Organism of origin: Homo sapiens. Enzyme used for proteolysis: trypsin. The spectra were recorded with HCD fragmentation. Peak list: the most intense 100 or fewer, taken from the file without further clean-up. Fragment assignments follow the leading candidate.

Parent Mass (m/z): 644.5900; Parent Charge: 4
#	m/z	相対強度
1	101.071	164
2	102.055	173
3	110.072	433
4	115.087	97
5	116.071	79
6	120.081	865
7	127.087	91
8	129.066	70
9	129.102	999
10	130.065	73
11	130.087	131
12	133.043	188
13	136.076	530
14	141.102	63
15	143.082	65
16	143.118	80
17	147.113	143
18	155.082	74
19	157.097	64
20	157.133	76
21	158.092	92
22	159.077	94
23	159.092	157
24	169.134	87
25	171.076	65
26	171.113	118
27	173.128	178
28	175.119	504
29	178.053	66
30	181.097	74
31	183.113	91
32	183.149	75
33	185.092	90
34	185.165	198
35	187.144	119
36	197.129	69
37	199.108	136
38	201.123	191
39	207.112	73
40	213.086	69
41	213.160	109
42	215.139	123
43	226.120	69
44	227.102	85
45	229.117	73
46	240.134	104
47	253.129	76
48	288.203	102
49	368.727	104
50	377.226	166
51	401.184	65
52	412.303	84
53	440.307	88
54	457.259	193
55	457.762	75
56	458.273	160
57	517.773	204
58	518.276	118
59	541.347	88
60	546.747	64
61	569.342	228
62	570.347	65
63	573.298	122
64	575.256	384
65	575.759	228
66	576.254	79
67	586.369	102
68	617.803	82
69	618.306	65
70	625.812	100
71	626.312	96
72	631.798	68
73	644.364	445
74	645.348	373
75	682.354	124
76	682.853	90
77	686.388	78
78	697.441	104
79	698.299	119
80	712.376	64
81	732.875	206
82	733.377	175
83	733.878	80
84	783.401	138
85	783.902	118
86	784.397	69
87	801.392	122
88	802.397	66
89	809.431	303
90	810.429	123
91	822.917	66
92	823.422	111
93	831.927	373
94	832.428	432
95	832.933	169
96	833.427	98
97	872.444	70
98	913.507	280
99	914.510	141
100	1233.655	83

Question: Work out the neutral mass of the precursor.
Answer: Multiplying (m/z − 1.00728) by 4 gives a neutral mass of 2574.331 Da.

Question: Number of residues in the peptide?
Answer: 22 residues.

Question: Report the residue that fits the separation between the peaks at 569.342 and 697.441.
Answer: For a gap of 128.099, the match is lysine (K), with residue mass 128.095.

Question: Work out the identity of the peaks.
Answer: y1 +R 175.119, y8^2 517.773, y10^2 +TD 625.812, y11^2 +L 682.354, y12^2 +T 732.875, y13^2 +T 783.401, y14^2 +P 831.927, b5 569.342, b6 +K 697.441, b8 +TD 913.507, b8^2 457.259, y1-NH3 158.092, y14-H2O^2 822.917, y14-NH3^2 823.422, b2-NH3^2 127.087, a5 541.347, Imm-E 102.055, Imm-F 120.081, b8^2 isotope 457.762, y8^2 isotope 518.276, b5 isotope 570.347, y10^2 isotope 626.312, y11^2 isotope 682.853, y12^2 isotope 733.377, y12^2 2nd isotope 733.878, y13^2 isotope 783.902, y13^2 2nd isotope 784.397, y14^2 isotope 832.428, y14^2 2nd isotope 832.933, b8 isotope 914.510

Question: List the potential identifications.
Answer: RLGIEKTDPTTLTDEEINRFAR
Probability correct: 0.99

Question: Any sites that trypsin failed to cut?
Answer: 3 skipped, after R1, K6 and R19.

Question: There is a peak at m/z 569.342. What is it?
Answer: Assignment for m/z 569.342: b5, i.e. the first 5 residues (RLGIE), charge 1+.

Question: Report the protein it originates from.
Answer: C-1-tetrahydrofolate synthase, cytoplasmic (MTHFD1, P11586), residues 499 to 520.